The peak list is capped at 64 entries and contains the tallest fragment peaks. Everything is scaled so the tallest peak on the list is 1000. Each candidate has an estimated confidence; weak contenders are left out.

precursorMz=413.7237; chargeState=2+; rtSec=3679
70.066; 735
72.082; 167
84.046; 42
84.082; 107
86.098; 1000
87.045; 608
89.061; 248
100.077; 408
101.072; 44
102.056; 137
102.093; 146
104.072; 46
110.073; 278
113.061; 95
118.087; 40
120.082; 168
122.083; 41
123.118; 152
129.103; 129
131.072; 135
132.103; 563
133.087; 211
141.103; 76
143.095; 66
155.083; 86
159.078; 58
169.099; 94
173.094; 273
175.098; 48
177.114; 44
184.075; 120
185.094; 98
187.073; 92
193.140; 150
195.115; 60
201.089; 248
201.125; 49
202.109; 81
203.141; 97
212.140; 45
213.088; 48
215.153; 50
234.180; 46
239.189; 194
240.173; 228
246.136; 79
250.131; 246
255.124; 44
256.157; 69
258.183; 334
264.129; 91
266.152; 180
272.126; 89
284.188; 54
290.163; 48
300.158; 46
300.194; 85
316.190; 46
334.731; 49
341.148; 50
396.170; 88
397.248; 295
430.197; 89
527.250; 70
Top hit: AEAASPPAL - low, 60%; or VDSGAPPAL - very low, 35%
The fragments do not clearly separate these candidates.
Peaks accounted for, assuming the first: 70.07 imm. P, 84.05 imm. E-18, 86.10 imm. L/I, 102.06 imm. E, 132.10 y1, 173.09 a2, 201.09 b2, 203.14 y2, 266.15 PPA internal, 272.13 b3, 300.19 y3, 397.25 y4, 430.20 b5, 527.25 b6

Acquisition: The analysed material came from Homo sapiens. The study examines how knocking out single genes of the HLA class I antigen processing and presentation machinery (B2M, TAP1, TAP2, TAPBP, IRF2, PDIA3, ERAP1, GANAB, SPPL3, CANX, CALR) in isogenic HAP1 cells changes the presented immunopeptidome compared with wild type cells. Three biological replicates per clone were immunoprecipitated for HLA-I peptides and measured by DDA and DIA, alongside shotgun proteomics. The sample: strain: HAP1; material: cultured cells; extract: HLA class I immunopeptides (W6/32 immunoprecipitation). Protease: none. The peptide ions were fragmented by HCD; the mass spectrometer was Q Exactive HF.